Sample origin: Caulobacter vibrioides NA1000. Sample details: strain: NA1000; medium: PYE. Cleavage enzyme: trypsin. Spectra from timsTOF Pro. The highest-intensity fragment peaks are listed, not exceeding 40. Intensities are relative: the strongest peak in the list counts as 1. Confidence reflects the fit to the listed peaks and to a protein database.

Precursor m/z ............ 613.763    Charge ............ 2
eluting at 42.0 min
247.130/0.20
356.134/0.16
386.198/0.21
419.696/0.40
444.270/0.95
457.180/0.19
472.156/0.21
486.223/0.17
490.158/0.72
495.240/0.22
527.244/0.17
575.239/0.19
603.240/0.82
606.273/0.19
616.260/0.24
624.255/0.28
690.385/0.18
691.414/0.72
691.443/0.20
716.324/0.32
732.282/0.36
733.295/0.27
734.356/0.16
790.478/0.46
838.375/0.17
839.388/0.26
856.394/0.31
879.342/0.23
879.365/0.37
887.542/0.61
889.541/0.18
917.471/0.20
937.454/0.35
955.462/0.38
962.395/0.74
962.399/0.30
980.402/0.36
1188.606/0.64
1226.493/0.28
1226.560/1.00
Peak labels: 247.130 is y(2); 495.240 is y(4); 490.158 is b(4); 603.240 is b(5); 732.282 is b(6); 879.365 is b(7); 980.402 is b(8); 606.273 is y(5)-H2O; 472.156 is b(4)-H2O; 962.395 is b(8)-H2O
First choice: DMQDIEFTVE
Reliability: 0.99
Next best: none
Formula: C52H79N11O21S | Calculated mass: 1225.5173 Da | Bonds covered: 5 of 9 | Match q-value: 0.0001 | Protein match: Pyruvate, phosphate dikinase (CCNA_01538, A0A0H3C7L8) | Position in protein: 340-349 | Species: Caulobacter vibrioides | Neutral mass: 1225.511 Da | Peptide ends: one end was not made by the enzyme